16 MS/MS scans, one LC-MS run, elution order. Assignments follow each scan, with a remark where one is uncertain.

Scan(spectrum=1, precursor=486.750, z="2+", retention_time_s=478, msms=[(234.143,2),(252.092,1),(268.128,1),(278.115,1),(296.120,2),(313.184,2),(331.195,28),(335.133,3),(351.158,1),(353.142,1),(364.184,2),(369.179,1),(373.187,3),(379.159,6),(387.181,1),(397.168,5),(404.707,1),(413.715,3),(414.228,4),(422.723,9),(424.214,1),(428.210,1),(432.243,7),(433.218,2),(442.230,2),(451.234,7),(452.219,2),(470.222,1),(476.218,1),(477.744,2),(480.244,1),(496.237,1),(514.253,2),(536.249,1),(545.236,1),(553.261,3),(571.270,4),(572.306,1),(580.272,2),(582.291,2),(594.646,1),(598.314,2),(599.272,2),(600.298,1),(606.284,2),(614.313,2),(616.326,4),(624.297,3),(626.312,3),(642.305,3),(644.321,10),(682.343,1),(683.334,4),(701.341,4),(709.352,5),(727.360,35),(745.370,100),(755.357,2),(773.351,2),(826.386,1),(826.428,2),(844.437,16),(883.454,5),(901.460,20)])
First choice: AGVETT[Dehydrated]TPSK
Match probability: 45%
Alternatives: AGVET[Dehydrated]TTPSK (confidence 35%); AGVETTT[Dehydrated]PSK (confidence 10%)
The fragments leave the site open.
Precursor neutral mass: 971.485 Da
Assignments, taking the likeliest candidate:
| m/z | ion |
|---|---|
| 234.143 | y2 |
| 313.184 | y3-H2O |
| 331.195 | y3 |
| 364.184 | y7-H2O²⁺ |
| 373.187 | y7²⁺ |
| 413.715 | y8-H2O²⁺ |
| 414.228 | y4-H2O |
| 422.723 | y8²⁺ |
| 432.243 | y4 |
| 442.230 | y9-H2O²⁺ |
| 451.234 | y9²⁺ |
| 477.744 | precursor-H2O²⁺ |
| 598.314 | y6-H2O |
| 614.313 | a7 |
| 616.326 | y6 |
| 624.297 | b7-H2O |
| 642.305 | b7 |
| 727.360 | y7-H2O |
| 745.370 | y7 |
| 826.386 | b9 |
| 826.428 | y8-H2O |
| 844.437 | y8 |
| 883.454 | y9-H2O |
| 901.460 | y9 |

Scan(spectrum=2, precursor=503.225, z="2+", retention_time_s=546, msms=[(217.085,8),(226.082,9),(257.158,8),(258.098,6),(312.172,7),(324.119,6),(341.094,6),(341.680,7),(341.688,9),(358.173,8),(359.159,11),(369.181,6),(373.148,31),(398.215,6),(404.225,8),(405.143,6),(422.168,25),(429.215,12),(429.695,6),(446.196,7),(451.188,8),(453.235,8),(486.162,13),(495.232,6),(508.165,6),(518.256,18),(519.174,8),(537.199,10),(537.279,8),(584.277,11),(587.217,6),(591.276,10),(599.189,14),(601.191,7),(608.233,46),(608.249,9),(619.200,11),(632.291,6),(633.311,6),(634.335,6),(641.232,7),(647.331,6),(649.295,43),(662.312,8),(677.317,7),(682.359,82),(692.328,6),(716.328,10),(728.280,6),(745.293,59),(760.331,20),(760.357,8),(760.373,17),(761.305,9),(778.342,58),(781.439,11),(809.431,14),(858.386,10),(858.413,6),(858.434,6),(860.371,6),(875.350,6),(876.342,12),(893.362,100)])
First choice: FLHADC[Carbamidomethyl]DK
Match probability: 98%
Cleavages seen: 5 of 7; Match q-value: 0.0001; Protein match: Endoplasmic reticulum resident protein 44 (ERP44, Q9BS26); Precursor neutral mass: 1004.435 Da; Order not fixed by the main ion series: C6-K8
Assignments:
| m/z | ion |
|---|---|
| 373.148 | y6²⁺ |
| 398.215 | b3 |
| 405.143 | y3-NH3 |
| 422.168 | y3 |
| 429.695 | y7²⁺ |
| 537.199 | y4 |
| 584.277 | b5 |
| 608.233 | y5 |
| 728.280 | y6-NH3 |
| 745.293 | y6 |
| 858.386 | y7 |

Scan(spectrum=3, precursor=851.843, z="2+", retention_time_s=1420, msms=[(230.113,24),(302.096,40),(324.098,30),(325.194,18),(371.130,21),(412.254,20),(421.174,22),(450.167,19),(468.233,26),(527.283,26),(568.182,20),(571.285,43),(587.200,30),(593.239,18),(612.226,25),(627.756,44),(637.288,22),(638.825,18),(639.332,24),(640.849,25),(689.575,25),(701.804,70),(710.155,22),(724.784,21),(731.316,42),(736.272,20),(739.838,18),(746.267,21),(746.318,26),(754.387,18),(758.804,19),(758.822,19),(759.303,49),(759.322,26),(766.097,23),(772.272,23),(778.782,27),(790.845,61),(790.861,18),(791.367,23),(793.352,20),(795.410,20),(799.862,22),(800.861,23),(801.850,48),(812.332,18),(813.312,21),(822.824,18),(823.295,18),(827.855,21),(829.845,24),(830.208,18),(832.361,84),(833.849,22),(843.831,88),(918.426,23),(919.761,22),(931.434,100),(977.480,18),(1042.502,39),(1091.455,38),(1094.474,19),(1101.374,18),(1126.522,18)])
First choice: GEDFYC[Carbamidomethyl]VTC[Carbamidomethyl]H[Carbamidomethyl]ETK
Match probability: 60%
Alternatives: GEDFYC[Carbamidomethyl]VTC[Carbamidomethyl]HE[Carbamidomethyl]TK (confidence 10%)
The fragments leave the site open.
Precursor neutral mass: 1701.671 Da
Assignments, taking the likeliest candidate:
| m/z | ion |
|---|---|
| 302.096 | b3 |
| 571.285 | y4 |
| 612.226 | b5 |
| 627.756 | y9²⁺ |
| 731.316 | y5 |
| 758.822 | y11²⁺ |
| 759.322 | y11²⁺ isotope |
| 772.272 | b6 |
| 778.782 | b12²⁺ |
| 832.361 | y6 |
| 931.434 | y7 |
| 1091.455 | y8 |

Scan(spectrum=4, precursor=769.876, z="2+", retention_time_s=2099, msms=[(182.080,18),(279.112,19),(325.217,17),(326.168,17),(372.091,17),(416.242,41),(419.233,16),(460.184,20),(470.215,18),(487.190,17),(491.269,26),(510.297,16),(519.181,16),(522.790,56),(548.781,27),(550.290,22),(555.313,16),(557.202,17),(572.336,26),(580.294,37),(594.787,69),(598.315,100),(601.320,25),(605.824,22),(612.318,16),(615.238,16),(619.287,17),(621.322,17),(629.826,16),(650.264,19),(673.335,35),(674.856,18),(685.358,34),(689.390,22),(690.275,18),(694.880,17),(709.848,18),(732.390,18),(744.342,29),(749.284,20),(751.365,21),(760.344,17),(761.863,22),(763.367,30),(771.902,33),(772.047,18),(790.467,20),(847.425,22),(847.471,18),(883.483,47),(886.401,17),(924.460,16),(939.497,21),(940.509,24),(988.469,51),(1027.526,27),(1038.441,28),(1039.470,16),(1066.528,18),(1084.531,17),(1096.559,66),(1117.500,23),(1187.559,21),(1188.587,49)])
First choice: ATTGLKPVDSGC[Carbamidomethyl]VAY
Match probability: 65%
Precursor neutral mass: 1537.737 Da
Assignments:
| m/z | ion |
|---|---|
| 182.080 | y1 |
| 555.313 | b6-NH3 |
| 572.336 | b6 |
| 883.483 | b9 |
| 1027.526 | b11 |
| 1187.559 | b12 |

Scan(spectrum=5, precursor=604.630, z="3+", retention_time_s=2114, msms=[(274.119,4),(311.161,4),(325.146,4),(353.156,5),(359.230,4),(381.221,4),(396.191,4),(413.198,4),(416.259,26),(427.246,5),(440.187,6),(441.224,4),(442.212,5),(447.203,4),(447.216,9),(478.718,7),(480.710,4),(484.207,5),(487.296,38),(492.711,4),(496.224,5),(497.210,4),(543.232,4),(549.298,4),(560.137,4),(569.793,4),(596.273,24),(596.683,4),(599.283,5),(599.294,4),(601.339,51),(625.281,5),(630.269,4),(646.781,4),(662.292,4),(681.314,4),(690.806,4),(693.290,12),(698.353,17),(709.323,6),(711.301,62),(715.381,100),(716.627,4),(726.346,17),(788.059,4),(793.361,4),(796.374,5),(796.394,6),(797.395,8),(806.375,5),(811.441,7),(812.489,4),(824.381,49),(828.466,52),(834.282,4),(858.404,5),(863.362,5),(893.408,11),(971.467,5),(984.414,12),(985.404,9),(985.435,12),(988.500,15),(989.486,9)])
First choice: SQHSGVDIC[Carbamidomethyl]INNAGLAR
Match probability: 99%
Cleavages seen: 11 of 16; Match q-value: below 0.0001; Protein match: Dehydrogenase/reductase SDR family member 11 (DHRS11, Q6UWP2); Precursor neutral mass: 1810.868 Da; Order not fixed by the main ion series: S1-H3, G14-R17
Assignments:
| m/z | ion |
|---|---|
| 274.119 | int. IC[Carbamidomethyl] |
| 353.156 | b3 |
| 416.259 | y4 |
| 440.187 | b4 |
| 487.296 | y5 |
| 492.711 | b9²⁺ |
| 497.210 | b5 |
| 596.273 | b6 |
| 601.339 | y6 |
| 693.290 | b7-H2O |
| 698.353 | y7-NH3 |
| 711.301 | b7 |
| 715.381 | y7 |
| 796.394 | a8 |
| 806.375 | b8-H2O |
| 811.441 | y8-NH3 |
| 824.381 | b8 |
| 828.466 | y8 |
| 971.467 | y9-NH3 |
| 984.414 | b9 |
| 988.500 | y9 |

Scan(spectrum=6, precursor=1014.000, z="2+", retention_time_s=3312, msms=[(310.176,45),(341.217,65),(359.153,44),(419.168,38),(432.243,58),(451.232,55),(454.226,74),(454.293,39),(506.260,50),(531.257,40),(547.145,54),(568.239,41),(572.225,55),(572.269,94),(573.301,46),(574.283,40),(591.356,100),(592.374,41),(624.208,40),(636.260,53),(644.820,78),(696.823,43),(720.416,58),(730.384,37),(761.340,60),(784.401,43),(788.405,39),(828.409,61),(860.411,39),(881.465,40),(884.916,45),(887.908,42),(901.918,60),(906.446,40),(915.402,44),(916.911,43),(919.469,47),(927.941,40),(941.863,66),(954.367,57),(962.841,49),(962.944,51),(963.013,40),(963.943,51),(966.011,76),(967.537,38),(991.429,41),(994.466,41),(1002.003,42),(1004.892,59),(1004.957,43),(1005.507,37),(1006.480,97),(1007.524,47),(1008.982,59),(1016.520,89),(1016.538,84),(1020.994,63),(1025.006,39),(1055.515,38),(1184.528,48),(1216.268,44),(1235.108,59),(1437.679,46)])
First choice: IINIHAGSC[Carbamidomethyl]SSTTIFDYK
Match probability: 30%
Precursor neutral mass: 2025.985 Da
Assignments:
| m/z | ion |
|---|---|
| 310.176 | y2 |
| 341.217 | b3 |
| 454.293 | b4 |
| 531.257 | y9²⁺ |
| 572.269 | y4 |
| 591.356 | b5 |

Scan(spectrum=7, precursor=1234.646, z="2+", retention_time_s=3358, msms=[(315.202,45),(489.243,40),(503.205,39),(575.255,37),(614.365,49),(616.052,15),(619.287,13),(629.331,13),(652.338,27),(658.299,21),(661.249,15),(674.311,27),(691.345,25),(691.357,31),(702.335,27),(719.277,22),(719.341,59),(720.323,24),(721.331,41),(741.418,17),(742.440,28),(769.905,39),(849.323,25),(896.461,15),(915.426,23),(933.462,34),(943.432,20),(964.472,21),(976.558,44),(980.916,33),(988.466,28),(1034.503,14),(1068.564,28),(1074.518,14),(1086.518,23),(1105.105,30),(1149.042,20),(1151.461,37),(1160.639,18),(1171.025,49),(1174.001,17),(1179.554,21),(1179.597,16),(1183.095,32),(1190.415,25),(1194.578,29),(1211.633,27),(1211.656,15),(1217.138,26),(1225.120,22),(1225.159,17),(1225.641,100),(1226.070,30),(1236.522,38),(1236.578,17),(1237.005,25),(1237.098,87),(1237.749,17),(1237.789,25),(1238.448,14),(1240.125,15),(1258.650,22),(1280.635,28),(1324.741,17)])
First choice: no confident match
Precursor neutral mass: 2467.277 Da

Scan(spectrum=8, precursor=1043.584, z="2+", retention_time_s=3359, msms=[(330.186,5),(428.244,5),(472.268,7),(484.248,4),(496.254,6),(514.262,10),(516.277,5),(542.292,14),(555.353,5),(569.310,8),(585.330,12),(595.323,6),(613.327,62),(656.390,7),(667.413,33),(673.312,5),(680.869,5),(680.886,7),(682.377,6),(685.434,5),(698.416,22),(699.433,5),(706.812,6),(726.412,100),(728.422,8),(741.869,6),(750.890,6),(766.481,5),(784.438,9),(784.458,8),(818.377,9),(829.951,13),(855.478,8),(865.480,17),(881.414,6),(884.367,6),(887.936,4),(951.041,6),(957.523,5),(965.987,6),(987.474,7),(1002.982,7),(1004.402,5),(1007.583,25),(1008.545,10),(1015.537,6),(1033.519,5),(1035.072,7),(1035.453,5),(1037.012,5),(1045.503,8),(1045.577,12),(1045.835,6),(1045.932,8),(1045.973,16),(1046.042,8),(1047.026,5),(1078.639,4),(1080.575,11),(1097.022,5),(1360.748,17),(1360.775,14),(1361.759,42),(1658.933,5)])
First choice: VSGIAGGAIPGQAPGSVPGPGLVK
Match probability: 90%
Cleavages seen: 9 of 23; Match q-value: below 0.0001; Protein match: Isoform 3 of Dynactin subunit 1 (DCTN1, Q14203-3); Precursor neutral mass: 2085.153 Da; Order not fixed by the main ion series: V1-I4, P10-Q12, P14-S16, P18-K24
Assignments:
| m/z | ion |
|---|---|
| 428.244 | b5 |
| 542.292 | b7 |
| 585.330 | a8 |
| 595.323 | b8-H2O |
| 613.327 | b8 |
| 667.413 | y7 |
| 680.886 | y15²⁺ |
| 698.416 | a9 |
| 726.412 | b9 |
| 728.422 | y16-H2O²⁺ |
| 766.481 | y8 |
| 829.951 | y19²⁺ |
| 865.480 | y20²⁺ |
| 1007.583 | y11 |
| 1008.545 | b12 |
| 1035.072 | precursor-NH3²⁺ |
| 1078.639 | y12 |
| 1360.748 | y15 |
| 1658.933 | y19 |

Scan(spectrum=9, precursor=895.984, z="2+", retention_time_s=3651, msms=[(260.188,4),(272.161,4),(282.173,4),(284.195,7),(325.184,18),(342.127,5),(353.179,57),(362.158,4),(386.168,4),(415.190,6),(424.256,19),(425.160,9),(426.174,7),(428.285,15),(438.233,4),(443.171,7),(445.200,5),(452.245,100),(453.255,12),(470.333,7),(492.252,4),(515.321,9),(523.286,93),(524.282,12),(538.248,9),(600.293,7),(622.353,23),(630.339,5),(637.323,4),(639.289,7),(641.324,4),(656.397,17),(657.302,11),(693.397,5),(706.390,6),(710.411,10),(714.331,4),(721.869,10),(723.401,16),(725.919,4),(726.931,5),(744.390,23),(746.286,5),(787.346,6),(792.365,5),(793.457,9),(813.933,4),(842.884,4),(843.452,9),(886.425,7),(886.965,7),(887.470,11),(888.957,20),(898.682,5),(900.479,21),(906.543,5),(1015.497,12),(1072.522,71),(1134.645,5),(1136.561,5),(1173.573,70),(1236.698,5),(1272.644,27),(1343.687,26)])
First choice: [Delta:H(2)C(2)]-EGETITEVIHGEPIIK
Match probability: 35%
Precursor neutral mass: 1789.953 Da
Assignments:
| m/z | ion |
|---|---|
| 342.127 | b3 |
| 425.160 | b4-H2O |
| 443.171 | b4 |
| 470.333 | y4 |
| 538.248 | b5-H2O |
| 639.289 | b6-H2O |
| 656.397 | y6 |
| 657.302 | b6 |
| 793.457 | y7 |
| 813.933 | b15-H2O²⁺ |
| 886.965 | precursor-H2O²⁺ |
| 887.470 | precursor-NH3²⁺ |
| 906.543 | y8 |
| 1134.645 | y10 |

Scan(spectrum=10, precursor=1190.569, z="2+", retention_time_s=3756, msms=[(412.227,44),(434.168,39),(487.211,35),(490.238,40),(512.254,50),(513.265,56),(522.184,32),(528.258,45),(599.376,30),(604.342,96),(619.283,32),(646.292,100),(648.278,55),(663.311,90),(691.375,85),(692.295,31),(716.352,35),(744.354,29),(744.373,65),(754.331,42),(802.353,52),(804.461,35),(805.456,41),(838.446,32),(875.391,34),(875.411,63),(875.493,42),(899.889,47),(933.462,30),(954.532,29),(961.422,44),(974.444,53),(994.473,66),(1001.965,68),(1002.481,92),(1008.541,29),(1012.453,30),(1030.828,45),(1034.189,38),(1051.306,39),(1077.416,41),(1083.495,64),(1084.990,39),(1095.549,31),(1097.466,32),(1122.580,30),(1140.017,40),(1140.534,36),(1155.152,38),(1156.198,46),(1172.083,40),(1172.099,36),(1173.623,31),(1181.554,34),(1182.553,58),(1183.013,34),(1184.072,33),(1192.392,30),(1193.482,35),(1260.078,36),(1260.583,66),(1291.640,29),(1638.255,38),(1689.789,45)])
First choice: FLHNPDAAQGFVGC[Trioxidation]ALSSTIQR
Match probability: 40%
Precursor neutral mass: 2379.123 Da
Assignments:
| m/z | ion |
|---|---|
| 512.254 | b4 |
| 604.342 | y5 |
| 691.375 | y6 |
| 804.461 | y7 |
| 875.493 | y8 |
| 974.444 | b19-NH3²⁺ |
| 994.473 | b9 |
| 1083.495 | y10 |
| 1181.554 | precursor-H2O²⁺ |
| 1689.789 | b16 |

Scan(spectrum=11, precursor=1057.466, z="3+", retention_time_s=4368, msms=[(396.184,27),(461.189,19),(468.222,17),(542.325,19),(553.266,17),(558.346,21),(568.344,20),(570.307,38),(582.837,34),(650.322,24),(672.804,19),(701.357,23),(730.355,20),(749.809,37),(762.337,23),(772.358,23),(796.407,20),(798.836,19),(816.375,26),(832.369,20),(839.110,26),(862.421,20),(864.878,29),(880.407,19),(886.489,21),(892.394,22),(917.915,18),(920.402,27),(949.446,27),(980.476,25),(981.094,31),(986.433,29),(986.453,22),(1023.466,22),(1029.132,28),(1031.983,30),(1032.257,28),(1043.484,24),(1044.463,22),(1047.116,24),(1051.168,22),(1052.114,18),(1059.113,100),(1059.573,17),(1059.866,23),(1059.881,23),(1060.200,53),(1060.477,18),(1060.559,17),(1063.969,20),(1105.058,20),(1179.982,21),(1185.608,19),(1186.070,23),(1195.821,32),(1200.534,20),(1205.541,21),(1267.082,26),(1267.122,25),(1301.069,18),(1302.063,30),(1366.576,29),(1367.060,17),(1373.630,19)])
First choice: unassigned
Precursor neutral mass: 3169.376 Da

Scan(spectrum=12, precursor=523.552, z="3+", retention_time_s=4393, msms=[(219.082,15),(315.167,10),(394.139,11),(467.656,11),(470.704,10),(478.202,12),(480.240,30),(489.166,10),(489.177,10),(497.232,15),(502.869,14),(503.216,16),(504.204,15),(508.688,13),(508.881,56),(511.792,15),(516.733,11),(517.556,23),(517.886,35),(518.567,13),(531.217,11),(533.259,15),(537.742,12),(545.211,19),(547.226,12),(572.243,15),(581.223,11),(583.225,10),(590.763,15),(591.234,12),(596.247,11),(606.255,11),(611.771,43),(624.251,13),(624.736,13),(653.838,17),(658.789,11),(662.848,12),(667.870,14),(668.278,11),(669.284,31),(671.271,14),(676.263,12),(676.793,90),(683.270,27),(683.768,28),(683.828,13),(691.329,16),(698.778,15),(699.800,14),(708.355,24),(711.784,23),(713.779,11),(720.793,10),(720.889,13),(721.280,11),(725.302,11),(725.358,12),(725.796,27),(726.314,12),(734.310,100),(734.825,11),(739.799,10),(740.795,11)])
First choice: no peptide assigned
Precursor neutral mass: 1567.634 Da

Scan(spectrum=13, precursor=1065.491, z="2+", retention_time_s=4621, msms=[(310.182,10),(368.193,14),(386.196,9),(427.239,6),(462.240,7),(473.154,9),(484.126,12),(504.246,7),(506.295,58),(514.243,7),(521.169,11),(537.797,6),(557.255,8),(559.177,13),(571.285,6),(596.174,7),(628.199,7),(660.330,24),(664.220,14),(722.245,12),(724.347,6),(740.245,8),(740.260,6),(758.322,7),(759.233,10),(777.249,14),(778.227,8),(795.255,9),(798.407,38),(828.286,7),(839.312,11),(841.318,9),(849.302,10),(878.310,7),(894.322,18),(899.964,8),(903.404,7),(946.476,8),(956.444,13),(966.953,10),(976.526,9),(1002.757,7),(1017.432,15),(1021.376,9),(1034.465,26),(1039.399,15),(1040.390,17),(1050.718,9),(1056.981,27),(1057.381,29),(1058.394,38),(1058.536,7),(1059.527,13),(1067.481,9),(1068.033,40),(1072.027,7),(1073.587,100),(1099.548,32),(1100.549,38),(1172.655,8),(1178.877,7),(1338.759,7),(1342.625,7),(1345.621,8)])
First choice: W[Dioxidation]DGEGSMYVPEDLLPVYK
Match probability: 40%
Precursor neutral mass: 2128.967 Da
Assignments:
| m/z | ion |
|---|---|
| 310.182 | y2 |
| 506.295 | y4 |
| 559.177 | b5-H2O |
| 664.220 | b6 |
| 777.249 | b7-H2O |
| 795.255 | b7 |
| 956.444 | y17²⁺ |
| 976.526 | y8 |
| 1039.399 | b9-H2O |
| 1056.981 | precursor-NH3²⁺ |
| 1057.381 | b9 |
| 1073.587 | y9 |
| 1172.655 | y10 |

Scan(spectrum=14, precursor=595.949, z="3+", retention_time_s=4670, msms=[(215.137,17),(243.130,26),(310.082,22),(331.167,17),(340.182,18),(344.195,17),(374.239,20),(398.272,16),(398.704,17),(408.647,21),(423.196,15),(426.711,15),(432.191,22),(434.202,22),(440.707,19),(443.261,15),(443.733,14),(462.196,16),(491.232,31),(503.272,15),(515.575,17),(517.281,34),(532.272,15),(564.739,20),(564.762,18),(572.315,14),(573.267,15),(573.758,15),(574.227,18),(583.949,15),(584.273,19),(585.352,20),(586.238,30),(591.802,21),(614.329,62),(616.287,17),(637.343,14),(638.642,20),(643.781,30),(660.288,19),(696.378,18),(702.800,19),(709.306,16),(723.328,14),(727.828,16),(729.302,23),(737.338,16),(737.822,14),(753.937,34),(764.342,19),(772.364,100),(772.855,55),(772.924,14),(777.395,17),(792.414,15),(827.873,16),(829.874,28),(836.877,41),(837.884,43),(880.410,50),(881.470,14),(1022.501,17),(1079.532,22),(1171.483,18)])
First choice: LELFLPEEYPMAAPK with a calcium ion in place of two protons (+37.947 Da); the site is not settled
Match probability: 40%
Precursor neutral mass: 1784.825 Da
Assignments:
| m/z | ion |
|---|---|
| 215.137 | a2 |
| 243.130 | b2 |
| 517.281 | y5 |
| 614.329 | y6 |
| 772.364 | y13²⁺ |
| 777.395 | y7 |
| 827.873 | y14-H2O²⁺ |
| 836.877 | y14²⁺ |
| 880.410 | b7 |

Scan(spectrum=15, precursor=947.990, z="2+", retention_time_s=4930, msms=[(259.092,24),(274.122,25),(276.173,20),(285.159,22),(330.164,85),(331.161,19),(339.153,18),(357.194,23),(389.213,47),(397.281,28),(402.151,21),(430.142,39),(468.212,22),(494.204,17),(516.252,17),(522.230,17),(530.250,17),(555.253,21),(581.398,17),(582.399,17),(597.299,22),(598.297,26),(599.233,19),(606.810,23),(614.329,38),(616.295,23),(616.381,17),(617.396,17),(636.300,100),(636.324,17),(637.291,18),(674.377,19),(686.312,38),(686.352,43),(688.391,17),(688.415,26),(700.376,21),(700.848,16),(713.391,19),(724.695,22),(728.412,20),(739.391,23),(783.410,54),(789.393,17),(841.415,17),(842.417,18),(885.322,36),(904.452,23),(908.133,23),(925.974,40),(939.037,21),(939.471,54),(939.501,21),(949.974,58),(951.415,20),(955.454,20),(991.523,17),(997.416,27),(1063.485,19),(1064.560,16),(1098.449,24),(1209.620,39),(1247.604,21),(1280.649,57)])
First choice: TIDWVAFAEIIPQNQK plus a sodium ion in place of a proton (+21.982 Da), site not determined
Match probability: 40%
Precursor neutral mass: 1893.965 Da
Assignments:
| m/z | ion |
|---|---|
| 330.164 | b3 |
| 357.194 | int. WVA |
| 389.213 | y3 |
| 516.252 | b4 |
| 597.299 | b5-H2O |
| 614.329 | y5 |
| 686.352 | b6 |
| 783.410 | y13²⁺ |
| 904.452 | b8 |
| 939.471 | precursor-NH3²⁺ |
| 991.523 | y8 |
| 1209.620 | y10 |
| 1280.649 | y11 |

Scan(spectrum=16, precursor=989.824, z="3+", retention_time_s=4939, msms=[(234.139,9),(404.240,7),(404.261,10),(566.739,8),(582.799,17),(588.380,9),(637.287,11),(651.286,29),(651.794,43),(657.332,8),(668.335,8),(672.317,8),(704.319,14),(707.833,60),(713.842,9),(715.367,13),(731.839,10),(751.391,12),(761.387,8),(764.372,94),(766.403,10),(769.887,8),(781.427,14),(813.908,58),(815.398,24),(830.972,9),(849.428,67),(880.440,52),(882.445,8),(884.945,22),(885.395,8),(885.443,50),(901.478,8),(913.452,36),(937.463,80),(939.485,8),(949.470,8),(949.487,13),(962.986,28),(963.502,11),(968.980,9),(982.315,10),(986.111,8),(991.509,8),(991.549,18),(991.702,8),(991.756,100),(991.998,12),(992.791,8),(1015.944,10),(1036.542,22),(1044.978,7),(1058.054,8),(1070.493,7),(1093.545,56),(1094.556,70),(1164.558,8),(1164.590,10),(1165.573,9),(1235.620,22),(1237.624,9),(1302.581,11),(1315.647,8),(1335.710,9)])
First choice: no confident match
Precursor neutral mass: 2966.450 Da

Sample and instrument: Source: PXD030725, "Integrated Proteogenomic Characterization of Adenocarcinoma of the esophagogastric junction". organism=Homo sapiens. The sample: material: esophagogastric junction tissue. The peptides come from proteins digested with trypsin. Tandem mass spectra were obtained on autoflex.